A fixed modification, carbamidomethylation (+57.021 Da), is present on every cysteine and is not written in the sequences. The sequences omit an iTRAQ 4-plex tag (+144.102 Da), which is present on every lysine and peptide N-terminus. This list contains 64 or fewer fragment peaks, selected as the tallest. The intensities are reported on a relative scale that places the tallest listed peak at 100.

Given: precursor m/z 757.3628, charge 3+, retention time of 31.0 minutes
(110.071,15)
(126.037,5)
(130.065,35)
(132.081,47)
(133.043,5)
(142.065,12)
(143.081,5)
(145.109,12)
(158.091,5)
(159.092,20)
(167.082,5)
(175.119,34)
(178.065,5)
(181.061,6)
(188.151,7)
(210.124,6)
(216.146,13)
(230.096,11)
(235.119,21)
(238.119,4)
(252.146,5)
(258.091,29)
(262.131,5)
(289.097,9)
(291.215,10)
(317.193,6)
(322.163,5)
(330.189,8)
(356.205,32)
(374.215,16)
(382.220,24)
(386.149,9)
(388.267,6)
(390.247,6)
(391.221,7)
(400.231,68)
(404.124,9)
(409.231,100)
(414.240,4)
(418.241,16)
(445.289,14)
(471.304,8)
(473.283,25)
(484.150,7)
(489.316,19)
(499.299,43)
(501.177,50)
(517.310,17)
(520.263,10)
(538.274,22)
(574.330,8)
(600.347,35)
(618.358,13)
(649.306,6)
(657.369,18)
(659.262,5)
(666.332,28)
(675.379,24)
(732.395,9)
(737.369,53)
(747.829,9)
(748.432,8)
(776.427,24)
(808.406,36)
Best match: ATTVTGTPCQDWAAQEPHR (prob. 99%)
Modifications: only the fixed ones
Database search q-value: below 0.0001
From protein: Plasminogen (PLG, P00747)
Residues: 494-512
Assigned peaks:
110.071,immonium H
133.043,immonium C(cam)
143.081,internal AA
145.109,cleaved tag
158.091,y1-17
159.092,immonium W
175.119,y1
188.151,a1
216.146,b1
230.096,internal PC-28
235.119,internal PH
258.091,internal PC
289.097,internal CQ
317.193,b2
386.149,internal PCQ
390.247,a3
391.221,y3-18
400.231,b3-18
404.124,internal CQD
409.231,y3
418.241,b3
489.316,a4
499.299,b4-18
501.177,internal PCQD
517.310,b4
520.263,y4-18
538.274,y4
600.347,b5-18
618.358,b5
649.306,y5-17
657.369,b6-18
666.332,y5
675.379,b6
737.369,y6
747.829,y12^2
748.432,a7
776.427,b7
808.406,y7

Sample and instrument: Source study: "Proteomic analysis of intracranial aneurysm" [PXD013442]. Organism(s): Homo sapiens. Sample details: material: brain vessel tissue; groups in itraq mix: control and three intracranial aneurysm subgroups (pooled). The sample was digested using trypsin. The mass spectrometer used was LTQ Orbitrap, with HCD as the fragmentation method.